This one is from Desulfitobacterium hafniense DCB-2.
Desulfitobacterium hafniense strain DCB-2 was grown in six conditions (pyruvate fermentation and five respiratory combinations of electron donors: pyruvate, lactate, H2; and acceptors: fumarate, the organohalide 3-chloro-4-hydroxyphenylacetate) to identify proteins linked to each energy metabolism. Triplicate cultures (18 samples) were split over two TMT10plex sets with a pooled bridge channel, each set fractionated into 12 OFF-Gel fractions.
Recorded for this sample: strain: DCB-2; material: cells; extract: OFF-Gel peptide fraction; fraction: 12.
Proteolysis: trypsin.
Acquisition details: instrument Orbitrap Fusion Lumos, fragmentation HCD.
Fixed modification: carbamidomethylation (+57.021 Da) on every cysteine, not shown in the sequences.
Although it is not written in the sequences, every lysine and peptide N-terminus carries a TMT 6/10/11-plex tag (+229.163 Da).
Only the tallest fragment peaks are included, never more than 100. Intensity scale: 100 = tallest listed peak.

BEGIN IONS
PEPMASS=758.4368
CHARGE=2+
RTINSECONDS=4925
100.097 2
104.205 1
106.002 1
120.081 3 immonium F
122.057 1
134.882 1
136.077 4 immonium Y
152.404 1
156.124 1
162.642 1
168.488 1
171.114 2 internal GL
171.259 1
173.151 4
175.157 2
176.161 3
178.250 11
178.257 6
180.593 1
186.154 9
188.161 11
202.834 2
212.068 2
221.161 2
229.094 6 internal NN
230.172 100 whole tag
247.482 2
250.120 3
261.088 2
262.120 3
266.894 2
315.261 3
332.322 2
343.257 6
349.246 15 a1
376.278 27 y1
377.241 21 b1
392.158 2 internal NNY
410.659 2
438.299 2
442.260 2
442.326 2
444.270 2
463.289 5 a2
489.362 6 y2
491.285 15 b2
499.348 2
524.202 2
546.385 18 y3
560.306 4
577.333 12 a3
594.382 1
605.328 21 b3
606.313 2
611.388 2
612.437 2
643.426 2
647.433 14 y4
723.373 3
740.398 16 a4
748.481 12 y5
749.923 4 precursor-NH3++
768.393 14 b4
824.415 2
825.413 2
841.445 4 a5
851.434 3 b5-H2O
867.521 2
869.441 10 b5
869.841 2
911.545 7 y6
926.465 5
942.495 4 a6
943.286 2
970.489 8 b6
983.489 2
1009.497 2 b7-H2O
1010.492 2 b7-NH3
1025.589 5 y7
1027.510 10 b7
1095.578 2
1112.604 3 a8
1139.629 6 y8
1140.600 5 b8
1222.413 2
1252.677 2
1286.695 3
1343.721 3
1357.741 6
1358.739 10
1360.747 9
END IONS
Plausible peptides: {"FNNYTTGLK": "confident"}
Formula: C64[13C]8H112N14[15N]2O19
Calculated monoisotopic mass: 1514.8499 Da
Matched intensity: 70%
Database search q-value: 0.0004
Order not fixed by the main ion series: none